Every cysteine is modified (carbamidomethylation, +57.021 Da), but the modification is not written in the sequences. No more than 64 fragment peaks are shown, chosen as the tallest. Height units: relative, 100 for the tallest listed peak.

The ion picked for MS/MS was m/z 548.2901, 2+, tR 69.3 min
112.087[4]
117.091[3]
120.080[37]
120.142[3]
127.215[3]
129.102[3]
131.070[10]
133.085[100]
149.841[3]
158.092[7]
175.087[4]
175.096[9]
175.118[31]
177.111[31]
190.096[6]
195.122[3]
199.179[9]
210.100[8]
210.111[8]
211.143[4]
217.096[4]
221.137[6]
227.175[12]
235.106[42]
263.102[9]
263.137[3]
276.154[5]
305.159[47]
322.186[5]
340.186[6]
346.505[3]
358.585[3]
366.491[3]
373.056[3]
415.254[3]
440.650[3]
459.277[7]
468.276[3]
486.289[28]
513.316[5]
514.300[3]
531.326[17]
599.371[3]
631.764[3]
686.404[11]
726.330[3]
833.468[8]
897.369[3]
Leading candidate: DFFSLPLEK - 0.99
Mods: none | Elemental formula: C53H78N10O15 | Calculated monoisotopic mass: 1094.5648 Da | Intensity explained: 29% | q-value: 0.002 | Measured neutral mass: 1094.566 Da | Order not shown by the fragments: D1-F2, P6-L7, E8-K9
Peak labels: 276.15 (y2), 486.29 (y4), 599.37 (y5), 686.40 (y6), 833.47 (y7), 263.10 (b2), 129.10 (y1-H2O), 468.28 (y4-H2O), 235.11 (a2), 340.19 (int PLE), 120.08 (immonium F)

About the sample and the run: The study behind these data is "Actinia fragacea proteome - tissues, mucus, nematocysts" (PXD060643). Sampled organism(s): Actinia fragacea. Sample conditions: extract: SDT buffer protein extract, trypsin digest. For digestion, trypsin was used. The mass spectrometer was Q Exactive HF.